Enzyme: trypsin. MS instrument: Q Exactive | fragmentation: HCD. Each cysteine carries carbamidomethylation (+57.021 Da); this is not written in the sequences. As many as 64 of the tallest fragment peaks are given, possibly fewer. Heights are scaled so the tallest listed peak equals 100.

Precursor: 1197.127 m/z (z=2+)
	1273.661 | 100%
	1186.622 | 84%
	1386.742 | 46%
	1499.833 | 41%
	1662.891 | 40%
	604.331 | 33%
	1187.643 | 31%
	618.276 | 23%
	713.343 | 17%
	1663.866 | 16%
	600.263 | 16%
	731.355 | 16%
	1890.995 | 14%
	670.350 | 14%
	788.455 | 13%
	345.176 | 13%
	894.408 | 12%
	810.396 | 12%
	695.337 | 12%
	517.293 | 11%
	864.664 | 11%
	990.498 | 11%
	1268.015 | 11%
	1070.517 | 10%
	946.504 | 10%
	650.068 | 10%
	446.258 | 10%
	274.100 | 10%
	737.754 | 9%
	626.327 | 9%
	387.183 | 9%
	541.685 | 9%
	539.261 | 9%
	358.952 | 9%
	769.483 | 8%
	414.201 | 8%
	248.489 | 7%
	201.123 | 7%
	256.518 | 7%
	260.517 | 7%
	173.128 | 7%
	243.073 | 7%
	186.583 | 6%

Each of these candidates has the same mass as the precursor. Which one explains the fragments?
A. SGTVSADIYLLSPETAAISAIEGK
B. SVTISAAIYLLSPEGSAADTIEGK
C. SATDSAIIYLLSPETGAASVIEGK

A: SGTVSADIYLLSPETAAISAIEGK. b and y ions matched in the spectrum: 14 for A, 1 for B and 1 for C.

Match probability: 99%
Labelled peaks: y13 at 1273.66, y12 at 1186.62, y14 at 1386.74, y15 at 1499.83, y16 at 1662.89, y6 at 604.33, b7 at 618.28, b8-H2O at 713.34, b7-H2O at 600.26, b8 at 731.36, y18 at 1891.00, y8 at 788.46, b4 at 345.18, b9 at 894.41, y5 at 517.29, y4 at 446.26, int(SAD) at 274.10, int(SADI) at 387.18, b5-H2O at 414.20, int(TV) at 201.12, int(TV-CO) at 173.13